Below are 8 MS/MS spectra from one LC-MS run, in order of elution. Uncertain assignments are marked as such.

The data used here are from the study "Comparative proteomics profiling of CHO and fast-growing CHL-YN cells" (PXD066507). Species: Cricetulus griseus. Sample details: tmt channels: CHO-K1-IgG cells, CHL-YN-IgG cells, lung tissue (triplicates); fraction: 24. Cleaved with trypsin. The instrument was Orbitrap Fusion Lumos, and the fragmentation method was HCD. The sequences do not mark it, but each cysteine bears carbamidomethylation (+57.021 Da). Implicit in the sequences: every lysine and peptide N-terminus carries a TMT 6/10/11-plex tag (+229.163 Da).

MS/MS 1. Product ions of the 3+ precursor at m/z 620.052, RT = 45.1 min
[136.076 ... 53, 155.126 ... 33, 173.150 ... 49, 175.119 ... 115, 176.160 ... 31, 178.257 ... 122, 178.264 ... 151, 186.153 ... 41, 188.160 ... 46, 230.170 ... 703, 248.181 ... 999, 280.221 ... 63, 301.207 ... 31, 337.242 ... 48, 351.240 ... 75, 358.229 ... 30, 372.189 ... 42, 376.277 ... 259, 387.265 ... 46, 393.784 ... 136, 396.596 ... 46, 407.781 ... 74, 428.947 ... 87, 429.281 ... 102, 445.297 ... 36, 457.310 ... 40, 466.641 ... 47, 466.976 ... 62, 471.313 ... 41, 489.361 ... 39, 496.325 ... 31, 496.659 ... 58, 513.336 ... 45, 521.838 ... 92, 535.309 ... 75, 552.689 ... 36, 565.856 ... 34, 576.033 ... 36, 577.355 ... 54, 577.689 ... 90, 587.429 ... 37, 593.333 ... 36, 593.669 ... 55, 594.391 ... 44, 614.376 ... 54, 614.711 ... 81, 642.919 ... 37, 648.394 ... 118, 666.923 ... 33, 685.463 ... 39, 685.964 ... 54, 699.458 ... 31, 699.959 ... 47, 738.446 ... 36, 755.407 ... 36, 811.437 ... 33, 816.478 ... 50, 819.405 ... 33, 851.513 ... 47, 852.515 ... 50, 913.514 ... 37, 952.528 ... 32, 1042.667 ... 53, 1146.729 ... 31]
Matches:
1. KNILDSKPAAN	about even, 45%
Explained peaks: 230.17 is tag ion, 521.84 is b5++, 614.71 is p-NH3+++ 13C, 351.24 is b2++, 407.78 is b3++, 614.38 is p-NH3+++, 1042.67 is b5, 816.48 is y6, 372.19 is y4, 587.43 is b1

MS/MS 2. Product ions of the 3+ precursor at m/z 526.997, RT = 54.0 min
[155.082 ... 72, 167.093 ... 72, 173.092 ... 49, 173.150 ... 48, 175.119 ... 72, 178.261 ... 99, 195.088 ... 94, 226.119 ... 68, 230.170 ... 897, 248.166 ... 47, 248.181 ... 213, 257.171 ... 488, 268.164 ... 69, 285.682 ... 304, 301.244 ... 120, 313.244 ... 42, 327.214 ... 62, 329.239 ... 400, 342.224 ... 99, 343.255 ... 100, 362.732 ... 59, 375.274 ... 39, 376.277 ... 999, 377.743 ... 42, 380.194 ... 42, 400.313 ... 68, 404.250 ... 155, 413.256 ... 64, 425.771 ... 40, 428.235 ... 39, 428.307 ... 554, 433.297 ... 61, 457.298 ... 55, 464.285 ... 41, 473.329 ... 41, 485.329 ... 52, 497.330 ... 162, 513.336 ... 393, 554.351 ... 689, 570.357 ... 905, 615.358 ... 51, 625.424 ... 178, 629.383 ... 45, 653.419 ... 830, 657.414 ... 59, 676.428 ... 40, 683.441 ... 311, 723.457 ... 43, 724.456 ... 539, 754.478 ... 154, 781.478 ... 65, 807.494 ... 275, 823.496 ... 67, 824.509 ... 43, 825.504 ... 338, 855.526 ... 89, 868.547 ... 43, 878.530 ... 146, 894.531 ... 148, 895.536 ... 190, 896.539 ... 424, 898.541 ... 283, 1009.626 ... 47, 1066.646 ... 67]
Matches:
1. VVS(-18.01)GVATALGHK	highly likely, 90%
PTMs: dehydration on S3
Calculated monoisotopic mass: 1577.9659 Da
Intensity explained: 80%
Explained peaks: 376.28 is y1, 570.36 is y3, 230.17 is tag ion, 653.42 is b5, 554.35 is b4, 428.31 is b2, 724.46 is b6, 257.17 is y2++, 896.54 is b8, 329.24 is b1, 513.34 is y2, 825.50 is b7, 683.44 is y4, 285.68 is y3++, 807.49 is b7-H2O, 625.42 is a5, 497.33 is b3, 754.48 is y5, 878.53 is b8-H2O, 301.24 is a1, 342.22 is y4++, 195.09 is internal-GH, 855.53 is y6, 155.08 is internal-AT-H2O, 167.09 is internal-GH-CO, 226.12 is internal-VS(-18.01)G, 400.31 is a2, 1066.65 is b10, 173.09 is internal-AT, 1009.63 is b9, 868.55 is a8, 377.74 is y5++

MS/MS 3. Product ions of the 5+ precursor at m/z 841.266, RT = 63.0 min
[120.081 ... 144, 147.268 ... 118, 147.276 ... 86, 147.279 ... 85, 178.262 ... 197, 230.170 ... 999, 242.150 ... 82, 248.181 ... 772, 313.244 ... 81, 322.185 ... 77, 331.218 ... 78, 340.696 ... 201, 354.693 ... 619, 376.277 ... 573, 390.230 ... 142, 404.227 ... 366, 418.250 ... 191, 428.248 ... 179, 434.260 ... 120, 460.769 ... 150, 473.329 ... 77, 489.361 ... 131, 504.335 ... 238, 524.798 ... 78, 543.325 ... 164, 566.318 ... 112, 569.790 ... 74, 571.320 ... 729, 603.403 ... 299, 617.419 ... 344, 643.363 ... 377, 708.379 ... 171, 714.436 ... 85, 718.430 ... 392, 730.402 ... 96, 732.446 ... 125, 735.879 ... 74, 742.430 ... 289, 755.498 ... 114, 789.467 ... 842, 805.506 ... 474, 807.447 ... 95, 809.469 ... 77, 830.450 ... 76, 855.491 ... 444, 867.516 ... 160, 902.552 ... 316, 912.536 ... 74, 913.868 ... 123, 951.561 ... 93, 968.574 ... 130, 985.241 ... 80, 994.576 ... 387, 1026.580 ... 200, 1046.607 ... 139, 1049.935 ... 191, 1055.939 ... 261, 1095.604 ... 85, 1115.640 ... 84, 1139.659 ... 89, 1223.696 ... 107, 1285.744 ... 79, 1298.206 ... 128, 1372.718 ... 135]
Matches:
1. GFHHVLQTLNKPDNELQLTTGN(+0.98)GLFIHDNLK	more likely than not, 80%
2. GFHHVLQTLNKPDN(+0.98)ELQLTTGNGLFIHDNLK	less likely, 10%
Protein: Alpha-1-antitrypsin (Serpina1, G3I296)
Explained peaks (best match): 230.17 is tag ion, 571.32 is b3, 354.69 is b4++, 376.28 is y1, 855.49 is y5, 718.43 is y4, 404.23 is b5++, 603.40 is y3, 428.25 is y5++, 708.38 is b4, 543.33 is a3, 867.52 is b11++, 460.77 is b6++, 120.08 is imm(F), 489.36 is y2, 968.57 is y6, 434.26 is b2, 566.32 is b8-H2O++, 730.40 is b15+++, 807.45 is b5, 1115.64 is y7, 1285.74 is y9, 524.80 is b7++, 830.45 is y13++

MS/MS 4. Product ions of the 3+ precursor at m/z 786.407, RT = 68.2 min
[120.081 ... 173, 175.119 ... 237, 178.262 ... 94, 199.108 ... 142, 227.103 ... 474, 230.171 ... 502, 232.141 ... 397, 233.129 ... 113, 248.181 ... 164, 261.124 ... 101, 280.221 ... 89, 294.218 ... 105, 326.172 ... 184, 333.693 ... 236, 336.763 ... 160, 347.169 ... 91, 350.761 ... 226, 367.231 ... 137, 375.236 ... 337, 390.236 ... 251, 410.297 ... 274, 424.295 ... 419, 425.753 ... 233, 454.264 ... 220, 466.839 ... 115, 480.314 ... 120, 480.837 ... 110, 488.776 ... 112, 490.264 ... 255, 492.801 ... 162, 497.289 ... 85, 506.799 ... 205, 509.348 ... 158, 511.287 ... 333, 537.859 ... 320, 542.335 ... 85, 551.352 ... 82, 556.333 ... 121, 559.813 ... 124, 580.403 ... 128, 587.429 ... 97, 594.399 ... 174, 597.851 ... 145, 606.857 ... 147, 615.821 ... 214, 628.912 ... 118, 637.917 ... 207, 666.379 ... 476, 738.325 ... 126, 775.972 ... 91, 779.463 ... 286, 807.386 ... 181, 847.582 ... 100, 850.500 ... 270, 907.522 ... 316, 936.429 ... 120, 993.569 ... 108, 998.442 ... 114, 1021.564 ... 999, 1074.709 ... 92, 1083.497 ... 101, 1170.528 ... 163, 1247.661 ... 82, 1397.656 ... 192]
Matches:
1. DKYFVTFPYPYMN(+0.98)GR	more likely than not, 80%
2. KDYFVTFPYPYMN(+0.98)GR	less likely, 10%
Explained peaks (best match): 230.17 is tag ion, 232.14 is y2, 175.12 is y1, 506.80 is b4++, 120.08 is imm(F), 606.86 is b6++, 597.85 is b6-H2O++, 738.33 is y6, 556.33 is b5++, 998.44 is y8, 347.17 is y3

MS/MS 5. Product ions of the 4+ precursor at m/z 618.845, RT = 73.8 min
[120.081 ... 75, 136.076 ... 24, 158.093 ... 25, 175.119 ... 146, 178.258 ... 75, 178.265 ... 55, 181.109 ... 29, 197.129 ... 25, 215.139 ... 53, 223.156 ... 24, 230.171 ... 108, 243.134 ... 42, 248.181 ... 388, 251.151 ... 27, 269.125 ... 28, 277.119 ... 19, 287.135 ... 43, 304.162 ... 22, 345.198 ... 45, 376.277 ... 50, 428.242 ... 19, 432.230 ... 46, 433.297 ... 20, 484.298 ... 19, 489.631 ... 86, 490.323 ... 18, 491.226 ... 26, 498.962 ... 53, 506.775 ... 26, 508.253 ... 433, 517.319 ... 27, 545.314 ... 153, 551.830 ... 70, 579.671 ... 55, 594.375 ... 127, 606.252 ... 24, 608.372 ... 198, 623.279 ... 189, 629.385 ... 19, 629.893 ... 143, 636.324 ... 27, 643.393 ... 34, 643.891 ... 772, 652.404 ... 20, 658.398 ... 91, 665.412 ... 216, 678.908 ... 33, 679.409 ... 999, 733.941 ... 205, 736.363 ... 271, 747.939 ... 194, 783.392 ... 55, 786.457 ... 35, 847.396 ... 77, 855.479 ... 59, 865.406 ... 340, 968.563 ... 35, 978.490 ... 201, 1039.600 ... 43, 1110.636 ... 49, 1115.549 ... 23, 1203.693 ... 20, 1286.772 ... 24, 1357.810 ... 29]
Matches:
1. ARDSLIQSLAAHLELDGFER as its M+2 isotope	highly likely, 90%
PTMs: only the fixed ones
Calculated monoisotopic mass: 2469.3179 Da
Intensity explained: 29%
Explained peaks: 508.25 is y4, 865.41 is y7, 736.36 is y6, 978.49 is y8, 623.28 is y5, 175.12 is y1, 230.17 is tag ion, 847.40 is y7-H2O, 120.08 is imm(F), 287.14 is y2-NH3, 491.23 is y4-NH3, 158.09 is y1-NH3, 606.25 is y5-NH3, 1115.55 is y9, 304.16 is y2

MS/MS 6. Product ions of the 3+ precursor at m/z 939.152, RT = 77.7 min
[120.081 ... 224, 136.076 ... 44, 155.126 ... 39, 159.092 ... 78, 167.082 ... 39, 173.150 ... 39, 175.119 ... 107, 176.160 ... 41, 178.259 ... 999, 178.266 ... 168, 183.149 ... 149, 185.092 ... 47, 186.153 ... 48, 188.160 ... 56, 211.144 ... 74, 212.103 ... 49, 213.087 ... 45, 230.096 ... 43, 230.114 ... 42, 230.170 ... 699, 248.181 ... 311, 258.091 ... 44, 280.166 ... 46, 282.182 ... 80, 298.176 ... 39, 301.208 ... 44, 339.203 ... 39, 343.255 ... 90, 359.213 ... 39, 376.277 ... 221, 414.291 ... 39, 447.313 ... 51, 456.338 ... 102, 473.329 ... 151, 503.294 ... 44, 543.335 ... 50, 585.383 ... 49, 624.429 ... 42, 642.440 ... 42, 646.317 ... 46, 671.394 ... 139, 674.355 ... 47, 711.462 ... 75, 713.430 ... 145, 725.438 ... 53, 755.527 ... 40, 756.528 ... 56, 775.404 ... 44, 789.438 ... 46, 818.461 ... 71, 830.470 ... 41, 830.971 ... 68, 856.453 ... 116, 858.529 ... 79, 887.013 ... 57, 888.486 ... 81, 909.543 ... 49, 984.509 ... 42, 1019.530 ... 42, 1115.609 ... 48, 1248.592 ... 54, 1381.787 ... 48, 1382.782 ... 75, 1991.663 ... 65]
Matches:
1. LLPASFPCIFGPGEDQPLSPEASR as its M+1 isotope	highly likely, 90%
PTMs: only the fixed ones
Calculated monoisotopic mass: 2813.4261 Da
Intensity explained: 27%
Explained peaks: 230.17 is tag ion, 120.08 is imm(F), 856.45 is y8, 175.12 is y1, 456.34 is b2, 343.26 is b1, 858.53 is b6, 711.46 is b5, 1115.61 is b8, 646.32 is y6, 624.43 is b4, 984.51 is y9

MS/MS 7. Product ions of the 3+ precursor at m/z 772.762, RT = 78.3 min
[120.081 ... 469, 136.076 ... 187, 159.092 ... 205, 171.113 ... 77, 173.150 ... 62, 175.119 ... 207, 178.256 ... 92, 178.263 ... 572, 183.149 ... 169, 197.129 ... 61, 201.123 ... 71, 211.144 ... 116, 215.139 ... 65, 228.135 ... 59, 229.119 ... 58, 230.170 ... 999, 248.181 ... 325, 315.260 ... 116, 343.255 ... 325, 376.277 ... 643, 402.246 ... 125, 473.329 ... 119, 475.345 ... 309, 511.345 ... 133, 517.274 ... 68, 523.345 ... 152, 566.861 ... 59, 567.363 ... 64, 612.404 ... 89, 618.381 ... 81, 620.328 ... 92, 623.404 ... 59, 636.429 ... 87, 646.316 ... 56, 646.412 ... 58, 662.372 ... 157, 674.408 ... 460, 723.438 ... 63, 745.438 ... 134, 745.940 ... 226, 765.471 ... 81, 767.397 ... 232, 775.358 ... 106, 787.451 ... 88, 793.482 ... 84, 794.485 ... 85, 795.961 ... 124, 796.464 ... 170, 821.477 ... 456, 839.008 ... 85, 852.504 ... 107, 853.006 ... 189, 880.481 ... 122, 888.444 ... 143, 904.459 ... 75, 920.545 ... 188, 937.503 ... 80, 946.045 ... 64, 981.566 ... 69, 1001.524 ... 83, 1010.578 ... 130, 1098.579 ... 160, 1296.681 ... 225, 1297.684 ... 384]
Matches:
1. LPAYFVVPTPLLEEDVQR as its M+1 isotope	highly likely, 90%
PTMs: only the fixed ones
Calculated monoisotopic mass: 2314.2776 Da
Intensity explained: 47%
Explained peaks: 230.17 is tag ion, 120.08 is imm(F), 674.41 is b4, 821.48 is b5, 1297.68 is y11 13C, 343.26 is b1, 1296.68 is y11, 175.12 is y1, 920.55 is b6, 136.08 is imm(Y), 1098.58 is y9, 888.44 is y7, 511.35 is b3, 402.25 is y3, 315.26 is a1, 775.36 is y6, 794.49 is a5 13C, 793.48 is a5, 1001.52 is y8, 517.27 is y4, 646.41 is a4, 646.32 is y5

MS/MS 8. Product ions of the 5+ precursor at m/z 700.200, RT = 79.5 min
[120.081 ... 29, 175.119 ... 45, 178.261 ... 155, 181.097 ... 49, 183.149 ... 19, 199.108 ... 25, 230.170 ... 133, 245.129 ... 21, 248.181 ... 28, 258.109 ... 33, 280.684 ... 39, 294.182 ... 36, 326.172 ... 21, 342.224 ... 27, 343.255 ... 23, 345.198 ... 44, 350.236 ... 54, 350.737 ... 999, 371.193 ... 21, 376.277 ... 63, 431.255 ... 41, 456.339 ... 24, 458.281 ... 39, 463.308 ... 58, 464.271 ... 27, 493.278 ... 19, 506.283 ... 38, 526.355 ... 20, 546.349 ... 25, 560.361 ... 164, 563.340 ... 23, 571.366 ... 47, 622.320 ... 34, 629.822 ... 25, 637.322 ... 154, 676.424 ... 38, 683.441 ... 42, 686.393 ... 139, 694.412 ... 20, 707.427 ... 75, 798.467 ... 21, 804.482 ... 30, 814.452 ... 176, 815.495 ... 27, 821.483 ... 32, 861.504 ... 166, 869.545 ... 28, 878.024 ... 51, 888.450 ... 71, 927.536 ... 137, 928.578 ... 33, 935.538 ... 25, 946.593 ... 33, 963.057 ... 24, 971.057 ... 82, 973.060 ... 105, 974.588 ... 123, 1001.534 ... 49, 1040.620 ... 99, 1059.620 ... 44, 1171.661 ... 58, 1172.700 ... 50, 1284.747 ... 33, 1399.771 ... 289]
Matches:
1. EFMPPGLQELIPFVKPAPIDQEPSK as its M+2 isotope	highly likely, 90%
PTMs: only the fixed ones
Calculated monoisotopic mass: 3493.9503 Da
Intensity explained: 17%
Protein: Serine--tRNA ligase, cytoplasmic (SARS1, P26636)
Explained peaks: 560.36 is y3, 637.32 is b3, 230.17 is tag ion, 888.45 is b6, 376.28 is y1, 463.31 is y2, 1001.53 is b7, 280.68 is y3++, 506.28 is b2, 120.08 is imm(F)